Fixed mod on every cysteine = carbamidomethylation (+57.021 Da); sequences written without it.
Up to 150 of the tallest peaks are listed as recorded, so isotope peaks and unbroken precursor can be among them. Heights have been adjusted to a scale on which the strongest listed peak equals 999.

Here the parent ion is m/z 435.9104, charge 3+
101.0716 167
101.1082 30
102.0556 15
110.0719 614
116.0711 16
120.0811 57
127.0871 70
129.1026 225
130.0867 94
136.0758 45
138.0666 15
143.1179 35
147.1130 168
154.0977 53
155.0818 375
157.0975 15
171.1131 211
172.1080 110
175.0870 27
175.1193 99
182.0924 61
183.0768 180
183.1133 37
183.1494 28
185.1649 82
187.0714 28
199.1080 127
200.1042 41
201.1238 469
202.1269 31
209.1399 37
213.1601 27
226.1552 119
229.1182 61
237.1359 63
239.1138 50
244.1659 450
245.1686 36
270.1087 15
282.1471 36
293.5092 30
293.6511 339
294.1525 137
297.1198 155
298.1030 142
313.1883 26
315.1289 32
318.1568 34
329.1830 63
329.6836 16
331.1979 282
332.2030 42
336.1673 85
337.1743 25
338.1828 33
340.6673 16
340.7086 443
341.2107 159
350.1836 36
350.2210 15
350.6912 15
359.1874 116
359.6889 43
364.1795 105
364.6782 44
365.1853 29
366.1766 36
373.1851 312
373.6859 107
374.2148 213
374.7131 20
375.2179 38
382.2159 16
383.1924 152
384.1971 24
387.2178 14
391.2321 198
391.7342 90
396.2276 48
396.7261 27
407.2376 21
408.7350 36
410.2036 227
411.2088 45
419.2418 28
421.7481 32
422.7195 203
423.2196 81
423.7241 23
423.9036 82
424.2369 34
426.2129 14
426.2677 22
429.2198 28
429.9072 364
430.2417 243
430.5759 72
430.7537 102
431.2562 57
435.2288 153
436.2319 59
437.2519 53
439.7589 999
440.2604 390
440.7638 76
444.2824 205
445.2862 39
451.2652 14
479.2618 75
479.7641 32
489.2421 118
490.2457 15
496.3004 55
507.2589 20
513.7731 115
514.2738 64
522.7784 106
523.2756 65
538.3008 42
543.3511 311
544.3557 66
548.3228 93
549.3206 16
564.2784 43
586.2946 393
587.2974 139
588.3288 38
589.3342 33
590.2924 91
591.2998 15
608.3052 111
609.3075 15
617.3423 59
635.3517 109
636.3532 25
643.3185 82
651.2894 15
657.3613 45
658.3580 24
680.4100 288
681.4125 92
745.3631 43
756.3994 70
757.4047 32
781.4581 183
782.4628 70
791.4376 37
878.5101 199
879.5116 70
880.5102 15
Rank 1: QADIPTHVISPK (0.99)
Mods: none; Mass error: +0.4 ppm; Matched intensity: 73%; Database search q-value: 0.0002; Order not fixed by the main ion series: Q1-A2
Ions assigned:
ion	m/z
a(1)	101.0716
imm(K)	101.1082
imm(H)	110.0719
y(1)-H2O	129.1026
y(1)-NH3	130.0867
y(1)	147.1130
y(3)-H2O(2+)	157.0975
int. PT-CO	171.1131
a(2)	172.1080
b(2)-H2O	182.0924
b(2)-NH3	183.0768
int. IS-H2O	183.1133
int. VI-CO	185.1649
int. AD	187.0714
int. PT	199.1080
b(2)	200.1042
int. IS	201.1238
int. IS isotope	202.1269
int. HV-CO	209.1399
int. VI	213.1601
y(2)-H2O	226.1552
int. DI	229.1182
int. HV	237.1359
int. TH	239.1138
y(2)	244.1659
y(2) isotope	245.1686
b(3)-H2O	297.1198
b(3)-NH3	298.1030
y(3)-H2O	313.1883
b(3)	315.1289
int. PTH-H2O	318.1568
y(3)	331.1979
y(3) isotope	332.2030
int. PTH	336.1673
int. PTH isotope	337.1743
int. THV	338.1828
y(6)(2+)	340.7086
y(6)(2+) isotope	341.2107
int. HVI	350.2210
b(7)-H2O(2+)	373.1851
b(7)-H2O(2+) isotope	373.6859
y(7)(2+)	391.2321
y(7)(2+) isotope	391.7342
b(4)-H2O	410.2036
b(4)-H2O isotope	411.2088
b(8)-H2O(2+)	422.7195
b(8)-H2O(2+) isotope	423.2196
b(8)-H2O(2+) 2nd isotope	423.7241
y(4)-H2O	426.2677
parent-H2O(3+)	429.9072
parent-H2O(3+) isotope	430.2417
parent-H2O(3+) 2nd isotope	430.5759
y(8)-H2O(2+)	430.7537
y(8)-H2O(2+) isotope	431.2562
int. PTHV	435.2288
int. PTHV isotope	436.2319
int. HVIS	437.2519
y(8)(2+)	439.7589
y(8)(2+) isotope	440.2604
y(8)(2+) 2nd isotope	440.7638
y(4)	444.2824
y(4) isotope	445.2862
int. THVI	451.2652
b(9)-H2O(2+)	479.2618
b(9)-H2O(2+) isotope	479.7641
y(9)(2+)	496.3004
b(5)-H2O	507.2589
b(10)-H2O(2+)	522.7784
b(10)-H2O(2+) isotope	523.2756
y(5)	543.3511
y(5) isotope	544.3557
int. PTHVI	548.3228
int. PTHVI isotope	549.3206
b(6)-H2O	608.3052
b(6)-H2O isotope	609.3075
int. PTHVIS	635.3517
int. PTHVIS isotope	636.3532
y(6)	680.4100
y(6) isotope	681.4125
b(7)-H2O	745.3631
y(7)	781.4581
y(7) isotope	782.4628
y(8)	878.5101
y(8) isotope	879.5116
y(8) 2nd isotope	880.5102

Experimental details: Organism(s): Photorhabdus laumondii. The digesting enzyme was trypsin. Tandem mass spectra were obtained on Q Exactive.